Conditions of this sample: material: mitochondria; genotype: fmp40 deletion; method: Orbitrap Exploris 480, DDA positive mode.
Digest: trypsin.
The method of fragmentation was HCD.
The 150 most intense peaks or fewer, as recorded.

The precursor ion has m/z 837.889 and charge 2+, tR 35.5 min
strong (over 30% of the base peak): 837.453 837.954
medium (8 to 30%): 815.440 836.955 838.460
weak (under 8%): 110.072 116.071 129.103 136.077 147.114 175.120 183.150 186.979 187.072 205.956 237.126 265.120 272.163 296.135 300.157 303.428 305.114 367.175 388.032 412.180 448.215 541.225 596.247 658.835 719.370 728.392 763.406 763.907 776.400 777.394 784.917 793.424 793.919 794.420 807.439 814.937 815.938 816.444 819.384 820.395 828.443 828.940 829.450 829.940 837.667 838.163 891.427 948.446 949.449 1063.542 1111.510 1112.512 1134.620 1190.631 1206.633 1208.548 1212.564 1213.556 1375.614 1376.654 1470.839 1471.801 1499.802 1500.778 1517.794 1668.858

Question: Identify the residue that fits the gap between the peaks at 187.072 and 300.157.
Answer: The distance between the peaks is 113.085, which fits the residue mass of leucine or isoleucine (L/I), 113.084.

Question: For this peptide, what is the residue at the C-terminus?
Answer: R = arginine.

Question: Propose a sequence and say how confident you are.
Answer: GEIYTYGDGSAISADR
Est. probability: 0.99

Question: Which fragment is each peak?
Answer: 175.120 (y1), 948.446 (y10), 776.400 (y8), 1111.510 (y11), 1212.564 (y12), 136.077 (imm. Y), 1112.512 (y11 M+1), 300.157 (b3), 949.449 (y10 M+1), 187.072 (b2), 448.215 (y4), 1375.614 (y13), 719.370 (y7), 891.427 (y9), 272.163 (a3)

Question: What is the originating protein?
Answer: Uncharacterized protein YKL187C (YKL187C, P34231), residues 666 to 681.

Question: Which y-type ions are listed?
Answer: y1, y4, y7, y8, y9, y10, y11, y12 and y13.

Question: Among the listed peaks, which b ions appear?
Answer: b2 and b3.